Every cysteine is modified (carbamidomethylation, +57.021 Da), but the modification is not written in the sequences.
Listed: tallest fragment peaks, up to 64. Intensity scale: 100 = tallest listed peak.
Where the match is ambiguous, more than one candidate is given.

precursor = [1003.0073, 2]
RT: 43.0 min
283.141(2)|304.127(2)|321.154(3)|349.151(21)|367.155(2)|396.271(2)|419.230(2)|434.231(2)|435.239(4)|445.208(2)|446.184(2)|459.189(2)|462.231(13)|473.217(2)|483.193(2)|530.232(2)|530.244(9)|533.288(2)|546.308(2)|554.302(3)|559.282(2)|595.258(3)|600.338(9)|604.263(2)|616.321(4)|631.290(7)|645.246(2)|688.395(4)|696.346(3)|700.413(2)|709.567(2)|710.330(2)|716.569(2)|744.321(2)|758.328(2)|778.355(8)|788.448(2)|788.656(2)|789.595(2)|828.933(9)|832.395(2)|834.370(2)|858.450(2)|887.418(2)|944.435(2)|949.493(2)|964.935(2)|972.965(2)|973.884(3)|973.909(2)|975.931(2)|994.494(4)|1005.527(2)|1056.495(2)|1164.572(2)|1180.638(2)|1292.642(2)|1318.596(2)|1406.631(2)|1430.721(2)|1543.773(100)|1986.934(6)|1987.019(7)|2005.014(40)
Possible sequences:
- ANYLPGPDDIYVSPSQIR [75%]
- anything else [25%]
Observed mass: 2004.000 Da
Fragment ions: 600.34 y5, 949.49 y8, 1292.64 y11, 1543.77 y14, 828.93 y15++, 349.15 b3, 462.23 b4, 559.28 b5, 616.32 b6, 1056.50 b10, 445.21 b4-NH3, 696.35 b7-NH3, 321.15 a3, 994.49 precursor-NH3++, 604.26 internal-PDDIY

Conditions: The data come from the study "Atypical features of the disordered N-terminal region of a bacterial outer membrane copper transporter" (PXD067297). Organism: Caulobacter vibrioides NA1000. The peptides come from proteins digested with trypsin. For these measurements the instrument was timsTOF Pro.